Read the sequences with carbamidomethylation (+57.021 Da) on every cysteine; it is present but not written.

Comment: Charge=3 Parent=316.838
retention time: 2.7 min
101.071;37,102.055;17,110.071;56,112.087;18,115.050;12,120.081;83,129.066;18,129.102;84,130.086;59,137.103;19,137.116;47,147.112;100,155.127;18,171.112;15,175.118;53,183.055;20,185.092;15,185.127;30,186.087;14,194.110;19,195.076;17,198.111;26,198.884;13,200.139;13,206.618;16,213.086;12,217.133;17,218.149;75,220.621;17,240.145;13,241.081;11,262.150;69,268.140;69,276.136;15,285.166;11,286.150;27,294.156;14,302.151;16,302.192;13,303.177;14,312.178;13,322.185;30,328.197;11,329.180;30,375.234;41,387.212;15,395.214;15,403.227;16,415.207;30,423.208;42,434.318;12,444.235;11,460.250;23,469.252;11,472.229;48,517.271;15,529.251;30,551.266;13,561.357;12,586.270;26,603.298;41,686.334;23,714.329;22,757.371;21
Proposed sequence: QRFGGGQAK (confident, 99%)
Mods: none | Chemical formula: C40H65N15O12 | Theoretical neutral mass: 947.4937 Da | Bonds covered: 7 of 8 | From protein: Methionine--tRNA ligase, cytoplasmic (MARS1, P56192) | Residues: 815-823 | Taxon: Homo sapiens | Neutral mass: 947.492 Da | Residues whose order the peaks leave open: Q1-R2
Interpreted peaks:
147.112	y1
129.102	y1-H2O
120.081	immonium F
218.149	y2
268.140	b2-NH3
130.086	y1-NH3
472.229	b4-NH3
603.298	b6
101.071	a1
529.251	b5-NH3
415.207	b3-NH3
329.180	y3-NH3
586.270	b6-NH3
460.250	y5
714.329	b7-NH3
112.087	immonium R-NH3
403.227	y4
302.151	b6 2+
517.271	y6
186.087	internal GQ
200.139	y2-H2O
115.050	internal GG
285.166	b2
328.197	y3-H2O

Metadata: The sample was taken from Homo sapiens. The sample: strain: HEK293; material: cells; extract: total proteome; method: SILAC labelling; fraction: 04. Digest: trypsin. Fragmentation was done with HCD.